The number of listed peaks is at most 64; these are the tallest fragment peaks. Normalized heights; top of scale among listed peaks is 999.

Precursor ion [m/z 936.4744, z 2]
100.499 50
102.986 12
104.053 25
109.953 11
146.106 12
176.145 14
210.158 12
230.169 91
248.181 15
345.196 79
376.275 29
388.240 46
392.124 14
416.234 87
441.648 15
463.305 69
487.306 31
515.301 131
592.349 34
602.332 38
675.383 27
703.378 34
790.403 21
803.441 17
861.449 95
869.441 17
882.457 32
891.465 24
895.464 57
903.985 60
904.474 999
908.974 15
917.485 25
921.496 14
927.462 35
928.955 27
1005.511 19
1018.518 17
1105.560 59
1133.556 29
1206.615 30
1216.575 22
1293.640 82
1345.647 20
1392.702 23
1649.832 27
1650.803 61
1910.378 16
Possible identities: {"(tmt)-DAVSTSTNQM(ox)ESK(tmt)": "99%"}
PTMs: a TMT 6/10/11-plex tag on the N-terminus, oxidation on M10 and a TMT 6/10/11-plex tag on K13; Formula: C70[13C]8H132N18[15N]2O30S; Calculated monoisotopic mass: 1870.9348 Da; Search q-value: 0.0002; Protein: Kinectin (KTN1, Q90631); Protein's organism: Gallus gallus; Neutral mass: 1870.934 Da
Interpreted peaks:
100.499 50 unknown
102.986 12 unknown
104.053 25 immonium M
109.953 11 unknown
146.106 12 unknown
176.145 14 unknown
210.158 12 unknown
230.169 91 cleaved tag
248.181 15 unknown
345.196 79 b(1)
376.275 29 y(1)
388.240 46 a(2)
392.124 14 unknown
416.234 87 b(2)
441.648 15 unknown
463.305 69 y(2)
487.306 31 a(3)
515.301 131 b(3)
592.349 34 y(3)
602.332 38 b(4)
675.383 27 a(5)
703.378 34 b(5)
790.403 21 b(6)
803.441 17 y(5)-CH4SO
861.449 95 unknown
869.441 17 unknown
882.457 32 unknown
891.465 24 b(7)
895.464 57 unknown
903.985 60 unknown
904.474 999 p-CH4SO^2
908.974 15 unknown
917.485 25 y(6)-CH4SO
921.496 14 unknown
927.462 35 p-H2O^2
928.955 27 unknown
1005.511 19 b(8)
1018.518 17 unknown
1105.560 59 a(9)
1133.556 29 b(9)
1206.615 30 y(9)-CH4SO
1216.575 22 unknown
1293.640 82 y(10)-CH4SO
1345.647 20 b(11)-CH4SO
1392.702 23 unknown
1649.832 27 unknown
1650.803 61 unknown
1910.378 16 unknown

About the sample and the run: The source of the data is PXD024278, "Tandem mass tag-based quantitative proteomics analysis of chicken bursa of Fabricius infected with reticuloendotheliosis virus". Material from Gallus gallus was analysed. Experimental condition: strain: specific-pathogen-free chicken; material: bursa of Fabricius; fraction: 5. Digestion protease: trypsin. Precursors were fragmented using HCD; instrument: Q Exactive Plus.